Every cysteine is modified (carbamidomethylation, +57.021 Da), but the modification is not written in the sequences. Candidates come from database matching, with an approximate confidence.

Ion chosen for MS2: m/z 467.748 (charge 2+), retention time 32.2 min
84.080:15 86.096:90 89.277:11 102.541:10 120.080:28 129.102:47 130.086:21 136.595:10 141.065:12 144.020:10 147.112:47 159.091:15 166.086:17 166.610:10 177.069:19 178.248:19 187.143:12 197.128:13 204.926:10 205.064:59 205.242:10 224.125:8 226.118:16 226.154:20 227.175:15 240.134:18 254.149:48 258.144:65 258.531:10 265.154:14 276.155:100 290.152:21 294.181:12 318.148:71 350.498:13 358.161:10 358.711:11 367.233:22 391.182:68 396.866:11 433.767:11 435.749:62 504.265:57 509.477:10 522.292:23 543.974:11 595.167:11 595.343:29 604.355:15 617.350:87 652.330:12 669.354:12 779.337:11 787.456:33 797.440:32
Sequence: M[Oxidation]GLLIDEK
Confidence: 99%
Elemental formula: C40H71N9O14S
Monoisotopic mass: 933.4841 Da
Bonds covered: 7 of 7
Protein: Phosphoribosylformylglycinamidine synthase (purL, A0A2G8IAN7)
Taxon: Prevotella intermedia
Residues whose order the peaks leave open: none
Assigned peaks: {"276.155": "y2+", "86.096": "immonium L/I", "617.350": "y5+", "318.148": "b3+", "391.182": "y3+", "258.144": "y2-H2O+", "435.749": "parent-CH4SO++", "205.064": "b2+", "504.265": "y4+", "254.149": "b3-CH4SO+", "147.112": "y1+", "129.102": "y1-H2O+", "787.456": "y7+", "595.343": "b6-CH4SO+", "367.233": "b4-CH4SO+", "130.086": "y1-NH3+", "290.152": "a3+", "177.069": "a2+", "84.080": "immonium K-NH3", "227.175": "int. LL", "141.065": "b2-CH4SO+", "358.161": "int. IDE"}

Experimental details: The analysed material came from Prevotella intermedia ATCC 25611 = DSM 20706. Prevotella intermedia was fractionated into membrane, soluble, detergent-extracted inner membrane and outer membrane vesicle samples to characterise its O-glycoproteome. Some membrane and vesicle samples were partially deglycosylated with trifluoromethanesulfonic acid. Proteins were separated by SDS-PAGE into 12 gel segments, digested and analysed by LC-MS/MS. Sample details: strain: ATCC 25611. Protein digestion was performed with trypsin. Which instrument? Orbitrap Fusion Lumos.